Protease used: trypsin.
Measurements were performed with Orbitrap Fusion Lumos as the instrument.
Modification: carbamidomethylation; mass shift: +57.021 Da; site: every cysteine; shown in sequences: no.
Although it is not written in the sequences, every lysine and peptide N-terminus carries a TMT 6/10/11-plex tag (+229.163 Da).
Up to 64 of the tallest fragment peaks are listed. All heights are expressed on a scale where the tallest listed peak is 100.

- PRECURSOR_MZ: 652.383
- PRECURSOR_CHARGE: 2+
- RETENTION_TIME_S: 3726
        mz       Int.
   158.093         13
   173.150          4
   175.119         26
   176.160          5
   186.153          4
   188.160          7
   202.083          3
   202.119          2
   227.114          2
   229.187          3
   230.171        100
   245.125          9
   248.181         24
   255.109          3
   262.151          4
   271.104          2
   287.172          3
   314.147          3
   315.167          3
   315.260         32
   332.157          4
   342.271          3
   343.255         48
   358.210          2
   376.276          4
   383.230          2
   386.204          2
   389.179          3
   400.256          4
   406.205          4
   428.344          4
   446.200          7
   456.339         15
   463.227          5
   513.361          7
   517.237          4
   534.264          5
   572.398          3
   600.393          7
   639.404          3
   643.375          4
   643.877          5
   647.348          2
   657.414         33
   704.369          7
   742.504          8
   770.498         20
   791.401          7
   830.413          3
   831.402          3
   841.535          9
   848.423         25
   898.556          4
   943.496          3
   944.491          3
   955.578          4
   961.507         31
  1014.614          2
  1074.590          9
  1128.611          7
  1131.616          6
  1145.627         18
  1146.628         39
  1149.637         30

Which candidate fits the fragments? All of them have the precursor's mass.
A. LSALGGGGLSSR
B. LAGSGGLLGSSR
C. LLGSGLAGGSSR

LLGSGLAGGSSR, candidate C.

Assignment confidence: very high
Fragment ions: 158.09 = y1-NH3, 175.12 = y1, 202.08 = internal GSG, 230.17 = tag ion, 245.13 = y2-NH3, 262.15 = y2, 315.17 = internal LGSG, 315.26 = a1, 332.16 = y3-NH3, 343.26 = b1, 389.18 = y4-NH3, 406.21 = y4, 428.34 = a2, 446.20 = y5-NH3, 456.34 = b2, 463.23 = y5, 513.36 = b3, 517.24 = y6-NH3, 534.26 = y6, 572.40 = a4, 600.39 = b4, 639.40 = b5-H2O, 643.38 = p-H2O^2, 643.88 = p-H2O^2+i, 647.35 = y7, 657.41 = b5, 704.37 = y8, 742.50 = a6, 770.50 = b6, 791.40 = y9, 830.41 = y10-H2O, 831.40 = y10-NH3, 841.54 = b7, 848.42 = y10, 898.56 = b8, 943.50 = y11-H2O, 955.58 = b9, 961.51 = y11